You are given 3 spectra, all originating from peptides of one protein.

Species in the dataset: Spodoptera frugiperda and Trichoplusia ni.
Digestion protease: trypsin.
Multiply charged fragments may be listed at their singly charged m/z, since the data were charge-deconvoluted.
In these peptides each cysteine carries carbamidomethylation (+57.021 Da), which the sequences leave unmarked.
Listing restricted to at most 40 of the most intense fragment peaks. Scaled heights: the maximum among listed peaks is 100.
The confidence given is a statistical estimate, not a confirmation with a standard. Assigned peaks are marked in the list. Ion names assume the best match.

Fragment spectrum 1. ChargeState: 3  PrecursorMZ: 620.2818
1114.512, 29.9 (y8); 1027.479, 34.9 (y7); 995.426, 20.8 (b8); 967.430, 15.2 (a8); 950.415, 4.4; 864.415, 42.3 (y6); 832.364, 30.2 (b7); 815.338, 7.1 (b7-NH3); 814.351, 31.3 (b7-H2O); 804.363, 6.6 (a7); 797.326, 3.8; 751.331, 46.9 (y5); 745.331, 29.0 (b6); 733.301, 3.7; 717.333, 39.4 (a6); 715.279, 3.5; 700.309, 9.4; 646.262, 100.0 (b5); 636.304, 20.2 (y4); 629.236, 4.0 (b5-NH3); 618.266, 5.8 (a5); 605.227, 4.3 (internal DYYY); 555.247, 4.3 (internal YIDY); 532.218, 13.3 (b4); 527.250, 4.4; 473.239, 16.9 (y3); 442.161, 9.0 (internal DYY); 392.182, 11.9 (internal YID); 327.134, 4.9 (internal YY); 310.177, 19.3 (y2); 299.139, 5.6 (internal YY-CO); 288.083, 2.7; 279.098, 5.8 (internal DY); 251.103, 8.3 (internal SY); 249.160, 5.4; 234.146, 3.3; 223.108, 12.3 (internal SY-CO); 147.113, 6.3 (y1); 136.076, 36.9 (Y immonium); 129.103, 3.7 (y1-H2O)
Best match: MRDENVSYIDYYYK, 99%

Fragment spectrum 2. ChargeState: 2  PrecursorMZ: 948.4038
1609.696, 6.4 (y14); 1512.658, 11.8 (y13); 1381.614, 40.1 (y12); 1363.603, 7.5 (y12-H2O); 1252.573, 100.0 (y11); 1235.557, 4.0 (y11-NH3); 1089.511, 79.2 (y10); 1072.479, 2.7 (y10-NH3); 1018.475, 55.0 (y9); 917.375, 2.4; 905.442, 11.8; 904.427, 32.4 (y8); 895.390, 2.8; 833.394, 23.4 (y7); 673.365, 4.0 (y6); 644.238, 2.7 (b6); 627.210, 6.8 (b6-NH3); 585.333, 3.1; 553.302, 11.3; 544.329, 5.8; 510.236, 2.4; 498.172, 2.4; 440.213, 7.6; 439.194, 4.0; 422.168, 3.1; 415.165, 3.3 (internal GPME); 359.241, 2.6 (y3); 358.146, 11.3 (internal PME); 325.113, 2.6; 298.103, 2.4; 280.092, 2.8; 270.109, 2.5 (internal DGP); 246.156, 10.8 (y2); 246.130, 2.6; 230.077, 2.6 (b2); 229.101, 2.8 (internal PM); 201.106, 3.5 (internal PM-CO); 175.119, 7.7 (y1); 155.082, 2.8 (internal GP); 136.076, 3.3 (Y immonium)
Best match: NDGPMEYANACENAIAR, 99%

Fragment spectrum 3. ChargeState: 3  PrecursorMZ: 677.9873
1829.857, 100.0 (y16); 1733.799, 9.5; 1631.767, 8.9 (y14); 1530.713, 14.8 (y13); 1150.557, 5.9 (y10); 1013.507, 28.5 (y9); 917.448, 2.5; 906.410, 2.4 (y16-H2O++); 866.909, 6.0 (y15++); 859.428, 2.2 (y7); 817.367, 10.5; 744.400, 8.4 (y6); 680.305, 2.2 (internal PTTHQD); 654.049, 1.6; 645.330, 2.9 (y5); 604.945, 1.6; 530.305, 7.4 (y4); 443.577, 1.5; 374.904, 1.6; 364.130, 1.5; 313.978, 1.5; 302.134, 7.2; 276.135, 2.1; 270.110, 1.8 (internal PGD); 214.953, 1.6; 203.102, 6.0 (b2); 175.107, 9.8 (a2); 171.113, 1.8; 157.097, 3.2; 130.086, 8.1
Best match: TTPTTHQDHPGDVDVQQR, 99%

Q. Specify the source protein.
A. Piwi-like protein Siwi (LOC113497222, A0A7E5VWI4, Trichoplusia ni).

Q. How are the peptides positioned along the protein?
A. TTPTTHQDHPGDVDVQQR (79-96), MRDENVSYIDYYYK (376-389), NDGPMEYANACENAIAR (577-593).

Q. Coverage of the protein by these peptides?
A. Covered: 49 of 903 residues = 5%.